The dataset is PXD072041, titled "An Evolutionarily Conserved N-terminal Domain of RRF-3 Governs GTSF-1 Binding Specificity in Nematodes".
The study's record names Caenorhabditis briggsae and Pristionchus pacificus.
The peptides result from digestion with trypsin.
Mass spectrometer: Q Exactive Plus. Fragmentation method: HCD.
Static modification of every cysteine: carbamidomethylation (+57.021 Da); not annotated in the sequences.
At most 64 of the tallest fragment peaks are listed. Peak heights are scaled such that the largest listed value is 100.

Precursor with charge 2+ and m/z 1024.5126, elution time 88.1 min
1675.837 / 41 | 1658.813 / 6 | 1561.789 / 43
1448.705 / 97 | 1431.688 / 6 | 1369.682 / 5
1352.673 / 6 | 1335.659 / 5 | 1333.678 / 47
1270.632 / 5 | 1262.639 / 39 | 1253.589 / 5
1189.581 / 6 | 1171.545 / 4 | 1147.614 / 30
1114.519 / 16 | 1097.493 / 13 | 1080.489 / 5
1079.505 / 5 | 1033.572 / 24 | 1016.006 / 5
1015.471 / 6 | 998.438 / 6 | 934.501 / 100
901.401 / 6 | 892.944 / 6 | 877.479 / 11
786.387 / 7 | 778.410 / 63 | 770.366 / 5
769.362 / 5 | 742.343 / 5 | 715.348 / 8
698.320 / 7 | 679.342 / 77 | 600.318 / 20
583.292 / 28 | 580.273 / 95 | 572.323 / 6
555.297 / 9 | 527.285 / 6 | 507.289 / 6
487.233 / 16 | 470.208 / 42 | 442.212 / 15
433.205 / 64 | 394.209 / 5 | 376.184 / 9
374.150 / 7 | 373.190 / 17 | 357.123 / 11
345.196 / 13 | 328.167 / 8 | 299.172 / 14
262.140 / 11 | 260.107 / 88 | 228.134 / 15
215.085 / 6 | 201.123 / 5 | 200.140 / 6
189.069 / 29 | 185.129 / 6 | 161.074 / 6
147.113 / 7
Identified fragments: 147.113 [y1], 262.140 [y2], 376.184 [y3], 433.205 [y4], 580.273 [y5], 679.342 [y6], 778.410 [y7], 877.479 [y8], 934.501 [y9], 1033.572 [y10], 1147.614 [y11], 1262.639 [y12], 1333.678 [y13], 1448.705 [y14], 1561.789 [y15], 1675.837 [y16], 189.069 [b2], 260.107 [b3], 373.190 [b4], 487.233 [b5], 600.318 [b6], 715.348 [b7], 786.387 [b8], 1114.519 [b11], 1171.545 [b12], 1369.682 [b14], 1431.688 [y14-NH3], 1658.813 [y16-NH3], 470.208 [b5-NH3], 583.292 [b6-NH3], 698.320 [b7-NH3], 769.362 [b8-NH3], 1097.493 [b11-NH3], 1253.589 [b13-NH3], 161.074 [a2], 345.196 [a4], 572.323 [a6], 1016.006 [parent-NH3^2], 185.129 [internal AL], 200.140 [internal LN-CO], 228.134 [internal LN], 299.172 [internal ALN]
Candidates, best first:
#1 GMALNLDADNVGVVVFGNDK 99%
Mods: none
Theoretical neutral mass: 2047.0044 Da
Cleavages seen: 18 of 19
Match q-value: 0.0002
Observed mass: 2047.011 Da
Order not fixed by the main ion series: G1-M2